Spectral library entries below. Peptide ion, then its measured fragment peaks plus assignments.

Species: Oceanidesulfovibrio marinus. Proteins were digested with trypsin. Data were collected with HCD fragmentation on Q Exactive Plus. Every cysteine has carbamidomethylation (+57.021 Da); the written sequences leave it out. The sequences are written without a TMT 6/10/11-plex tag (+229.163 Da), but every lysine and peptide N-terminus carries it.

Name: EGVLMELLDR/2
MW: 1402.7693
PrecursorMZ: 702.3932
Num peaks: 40
102.055 8 Imm-E
110.072 9
120.081 22
136.076 7
158.092 6 y1-17
159.091 13
169.133 8
172.096 7
175.119 100 y1
230.170 43 tag ion
248.180 7
273.118 8 y2-17
285.181 9
331.217 7 a1
359.212 16 b1
376.275 23
416.234 8 b2
436.240 7 y7-18^2+
473.327 14
474.330 26
487.307 7 a3
515.304 14 b3
516.312 17 y4
523.344 11
556.328 18
628.386 15 b4
631.328 14
693.388 8 precursor-18^2+
759.425 10 b5
770.423 9
849.436 11
853.462 8
888.469 23 b6
917.453 7
1001.551 10 b7
1045.569 12 y9
1229.666 17 b9
1245.651 12
1246.652 14
1249.657 11
Match probability: 0.99

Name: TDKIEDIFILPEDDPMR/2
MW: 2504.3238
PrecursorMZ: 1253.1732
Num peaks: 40
139.237 5
139.244 3
139.292 5
139.299 4
139.348 3
139.355 2
175.119 11 y1
176.159 2
230.170 6 tag ion
313.406 2
385.200 2 y3-18
386.185 2 y3-17
403.211 100 y3
446.244 9 b2
518.238 23 y4
633.265 5 y5
767.451 2 b9^2+
803.500 4 b3
859.361 13 y7
916.586 3 b4
972.447 6 y8
1030.550 12 y15^2+
1045.631 4 b5
1088.061 2 y16^2+
1160.655 18 b6
1174.104 2
1174.604 3
1232.603 3 y10
1244.166 4 precursor-18^2+
1244.666 7 precursor-17^2+
1273.735 4 b7
1345.682 11 y11
1420.808 4 b8
1533.891 8 b9
1589.756 2 y13
1646.980 9 b10
1988.102 5 b13
2061.094 2
2103.128 11 b14
2348.205 6
Match probability: 0.99

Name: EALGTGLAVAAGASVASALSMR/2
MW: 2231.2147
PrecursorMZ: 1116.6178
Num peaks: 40
124.065 34
124.071 18
124.121 40
124.126 23
124.176 23
124.182 13
175.119 42 y1
230.113 21 int ASA
230.170 43 tag ion
331.218 17 a1
359.212 78 b1
393.191 16 y3
402.254 14 a2
430.249 95 b2
473.328 47
543.334 100 b3
600.355 40 b4
619.271 16
701.403 48 b5
735.381 20 y7
758.425 36 b6
871.509 64 b7
921.481 13 y9
942.546 67 b8
1041.614 63 b9
1049.541 46 y11
1094.604 13
1107.612 51 precursor-18^2+
1112.651 39 b10
1120.578 40 y12
1183.690 22 b11
1191.615 68 y13
1290.684 37 y14
1361.721 45 y15
1531.825 28 y17
1632.869 18 y18
1689.893 44 y19
1802.976 16 y20
1874.015 13 y21
2075.109 14
Match probability: 0.99